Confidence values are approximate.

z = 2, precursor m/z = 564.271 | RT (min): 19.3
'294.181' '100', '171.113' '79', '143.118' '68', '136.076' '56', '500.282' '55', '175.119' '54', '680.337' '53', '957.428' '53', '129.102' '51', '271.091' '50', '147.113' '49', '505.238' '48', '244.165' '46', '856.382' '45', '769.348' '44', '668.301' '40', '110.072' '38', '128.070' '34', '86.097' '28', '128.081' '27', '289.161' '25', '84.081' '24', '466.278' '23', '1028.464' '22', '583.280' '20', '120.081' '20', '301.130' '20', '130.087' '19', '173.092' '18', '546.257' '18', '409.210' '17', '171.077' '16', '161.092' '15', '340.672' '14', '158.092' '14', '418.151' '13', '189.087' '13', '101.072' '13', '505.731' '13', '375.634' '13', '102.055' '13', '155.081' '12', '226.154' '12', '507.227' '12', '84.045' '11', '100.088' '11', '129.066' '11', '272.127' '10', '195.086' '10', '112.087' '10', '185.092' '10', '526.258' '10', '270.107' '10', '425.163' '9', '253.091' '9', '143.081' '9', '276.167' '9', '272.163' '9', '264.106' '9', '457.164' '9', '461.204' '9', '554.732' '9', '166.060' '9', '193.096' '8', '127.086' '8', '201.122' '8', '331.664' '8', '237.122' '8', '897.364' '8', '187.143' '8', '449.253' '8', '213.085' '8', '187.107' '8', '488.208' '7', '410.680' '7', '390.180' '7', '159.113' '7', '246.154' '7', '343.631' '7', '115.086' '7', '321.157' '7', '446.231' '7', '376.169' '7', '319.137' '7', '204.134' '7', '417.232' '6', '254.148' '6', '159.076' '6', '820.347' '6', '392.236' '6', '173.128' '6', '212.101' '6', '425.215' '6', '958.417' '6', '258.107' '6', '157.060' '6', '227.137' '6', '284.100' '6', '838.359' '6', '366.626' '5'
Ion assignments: 171.113 (b2), 143.118 (a2), 136.076 (imm Y), 175.119 (y1), 957.428 (y8), 505.238 (y4), 244.165 (a3), 856.382 (y7), 769.348 (y6), 668.301 (y5), 289.161 (y2), 1028.464 (y9), 158.092 (y1-NH3), 505.731 (y9-H2O++), 102.055 (imm E), 84.045 (imm E-H2O), 112.087 (imm R-NH3), 272.163 (b3), 488.208 (y4-NH3), 376.169 (y6-H2O++), 254.148 (b3-H2O)
Suggested sequence: VATSTYSENR (near certain, 99%)
PTMs: none
Elemental formula: C46H74N14O19
Calculated monoisotopic mass: 1126.5255 Da
Protein match: Proteasome activator complex subunit 4 (C14C10.5, Q17971)
Location: 1025-1034
Protein's organism: Caenorhabditis elegans
Measured neutral mass: 1126.527 Da
Stretches of unproven order: S7-E8

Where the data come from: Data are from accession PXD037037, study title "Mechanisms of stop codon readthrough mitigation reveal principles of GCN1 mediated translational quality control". Species listed for the study: Caenorhabditis elegans and Homo sapiens. Proteolysis: trypsin. The mass spectrometer used was Q Exactive HF, with HCD as the fragmentation method.